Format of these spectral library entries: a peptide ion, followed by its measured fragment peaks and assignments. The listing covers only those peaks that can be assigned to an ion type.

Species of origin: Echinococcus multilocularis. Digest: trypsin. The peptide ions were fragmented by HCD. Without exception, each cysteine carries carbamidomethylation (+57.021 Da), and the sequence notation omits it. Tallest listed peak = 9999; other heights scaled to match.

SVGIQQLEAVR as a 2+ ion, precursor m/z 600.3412
84.0450 / 1155 "imm E-H2O"
86.0970 / 8691 "imm L/I"
101.0714 / 1376 "imm Q"
143.1178 / 4467 "internal GI-CO"
159.1128 / 9999 "a2"
171.1128 / 1261 "internal GI"
175.1190 / 3410 "y1"
187.1077 / 3408 "b2"
244.1293 / 5205 "b3"
299.1701 / 621 "internal GIQ"
345.2236 / 2207 "y3"
413.2321 / 1791 "y7-H2O++"
474.2664 / 2348 "y4"
587.3513 / 2883 "y5"
698.3823 / 674 "y6-NH3"
715.4088 / 3652 "y6"
825.4559 / 674 "y7-H2O"
826.4440 / 1998 "y7-NH3"
843.4680 / 6313 "y7"
1013.5718 / 4148 "y9"
Reliability: 99%

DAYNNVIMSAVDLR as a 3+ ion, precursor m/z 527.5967
136.0758 / 4460 "imm Y"
158.0927 / 503 "y1-NH3"
159.0765 / 2507 "a2"
175.1189 / 2079 "y1"
187.0714 / 871 "b2"
229.0948 / 778 "internal NN"
271.1768 / 614 "y2-NH3"
278.1135 / 1288 "internal YN"
288.2029 / 9999 "y2"
328.1607 / 878 "internal NNV"
350.1333 / 444 "b3"
392.1562 / 765 "internal YNN"
403.2313 / 1016 "y3"
464.1787 / 402 "b4"
502.2993 / 1483 "y4"
561.1958 / 836 "b5-NH3"
573.3345 / 1191 "y5"
578.2205 / 1706 "b5"
660.2574 / 788 "b6-NH3"
660.3671 / 3728 "y6"
677.2880 / 1616 "b6"
791.4068 / 4685 "y7"
904.4924 / 1626 "y8"
Reliability: 99%

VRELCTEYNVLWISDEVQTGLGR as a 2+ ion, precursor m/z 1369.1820
232.1400 / 825 "y2"
239.1503 / 2283 "b2-NH3"
256.1780 / 940 "b2"
368.1926 / 1703 "b3-NH3"
385.2201 / 1090 "b3"
402.2453 / 1392 "y4"
503.2927 / 978 "y5"
614.3247 / 741 "y6-NH3"
631.3557 / 834 "y6"
658.3375 / 758 "b5"
730.4198 / 2393 "y7"
841.4484 / 717 "y8-H2O"
859.4631 / 9999 "y8"
888.4232 / 2248 "b7"
974.4841 / 737 "y9"
1061.5137 / 2212 "y10"
1165.5304 / 1117 "b9"
1174.5996 / 1545 "y11"
1236.6008 / 1166 "a10"
1264.5936 / 1205 "b10"
1360.1882 / 2474 "precursor-H2O++"
1360.6707 / 7199 "y12"
1377.6843 / 1977 "b11"
1473.7673 / 2120 "y13"
1535.7725 / 718 "a12"
1563.7380 / 1259 "b12"
1676.8223 / 821 "b13"
1849.9303 / 1480 "y16"
1878.9076 / 3948 "b15"
2007.9210 / 891 "b16"
Reliability: 99%

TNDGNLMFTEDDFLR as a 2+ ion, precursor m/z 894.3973
175.1191 / 2729 "y1"
216.0977 / 2707 "b2"
230.0768 / 783 "internal ND"
287.0976 / 1267 "internal NDG"
288.2026 / 633 "y2"
331.1212 / 1042 "b3"
435.2703 / 3530 "y3"
485.1612 / 2783 "b5-NH3"
502.1872 / 707 "b5"
550.2993 / 2881 "y4"
597.2596 / 632 "b6-H2O"
598.2468 / 1250 "b6-NH3"
615.2758 / 1129 "b6"
665.3254 / 1886 "y5"
794.3676 / 1616 "y6"
1042.4822 / 9999 "y8"
1173.5215 / 9101 "y9"
1286.6104 / 2771 "y10"
1457.6583 / 981 "y12"
1572.6787 / 788 "y13"
Reliability: 99%

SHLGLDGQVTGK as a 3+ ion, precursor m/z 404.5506
84.0451 / 3998 "imm Q-NH3"
84.0815 / 4590 "imm K-NH3"
86.0971 / 9999 "imm L/I"
88.0399 / 1768 "imm D"
110.0720 / 3166 "imm H"
129.1024 / 8611 "y1-H2O"
130.0867 / 2576 "y1-NH3"
147.1130 / 4444 "y1"
186.1236 / 1725 "y2-H2O"
204.1343 / 4458 "y2"
225.0983 / 4828 "b2"
305.1814 / 5908 "y3"
338.1833 / 3575 "b3"
395.2040 / 2624 "b4"
508.2859 / 1280 "b5"
Reliability: 99%